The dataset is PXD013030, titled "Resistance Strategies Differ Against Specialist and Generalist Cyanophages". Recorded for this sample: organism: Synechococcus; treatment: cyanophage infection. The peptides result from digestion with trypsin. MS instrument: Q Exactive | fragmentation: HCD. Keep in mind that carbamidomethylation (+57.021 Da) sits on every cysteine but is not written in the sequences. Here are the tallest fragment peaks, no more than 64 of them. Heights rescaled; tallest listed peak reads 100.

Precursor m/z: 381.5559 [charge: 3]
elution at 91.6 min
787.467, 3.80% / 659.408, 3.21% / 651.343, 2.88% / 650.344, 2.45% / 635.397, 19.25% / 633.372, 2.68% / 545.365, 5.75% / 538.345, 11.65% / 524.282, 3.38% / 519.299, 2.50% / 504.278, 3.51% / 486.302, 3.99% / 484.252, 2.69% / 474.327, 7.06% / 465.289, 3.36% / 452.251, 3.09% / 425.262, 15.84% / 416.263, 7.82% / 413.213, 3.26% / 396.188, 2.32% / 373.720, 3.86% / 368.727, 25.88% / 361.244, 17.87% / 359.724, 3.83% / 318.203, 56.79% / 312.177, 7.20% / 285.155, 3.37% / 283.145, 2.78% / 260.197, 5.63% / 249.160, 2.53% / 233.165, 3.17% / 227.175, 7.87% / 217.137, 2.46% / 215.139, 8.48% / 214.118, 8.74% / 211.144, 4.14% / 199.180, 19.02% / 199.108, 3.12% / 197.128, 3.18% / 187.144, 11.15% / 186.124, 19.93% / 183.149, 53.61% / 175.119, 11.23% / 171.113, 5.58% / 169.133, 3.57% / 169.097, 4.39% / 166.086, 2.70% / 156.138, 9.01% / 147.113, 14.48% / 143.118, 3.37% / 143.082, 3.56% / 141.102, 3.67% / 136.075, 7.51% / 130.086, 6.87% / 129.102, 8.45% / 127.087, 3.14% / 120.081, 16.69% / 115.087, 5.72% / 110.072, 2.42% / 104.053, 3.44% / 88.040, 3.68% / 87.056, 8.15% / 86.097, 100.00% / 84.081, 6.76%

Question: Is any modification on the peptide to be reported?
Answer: Nope.

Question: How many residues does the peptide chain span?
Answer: The peptide is 12 residues long.

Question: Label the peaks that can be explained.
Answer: imm(L/I) at 86.10; a2 at 186.12; y3 at 361.24; y1 at 147.11; b2 at 214.12; y1-18 at 129.10; a1 at 87.06; y4 at 474.33; y1-17 at 130.09; imm(K-17) at 84.08; y5 at 545.37; y2 at 260.20; y8 at 787.47; b3 at 285.16; b5 at 413.21; y6 at 659.41; b6 at 484.25; b5-17 at 396.19

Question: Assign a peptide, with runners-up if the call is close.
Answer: NVAAGANAITLK, 0.99

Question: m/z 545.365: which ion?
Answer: Peak at m/z 545.365, assigned y5: the last 5 residues (AITLK), charge 1+.

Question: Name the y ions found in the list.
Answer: y1, y2, y3, y4, y5, y6 and y8.

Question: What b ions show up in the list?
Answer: b2, b3, b5 and b6.

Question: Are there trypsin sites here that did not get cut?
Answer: There are none.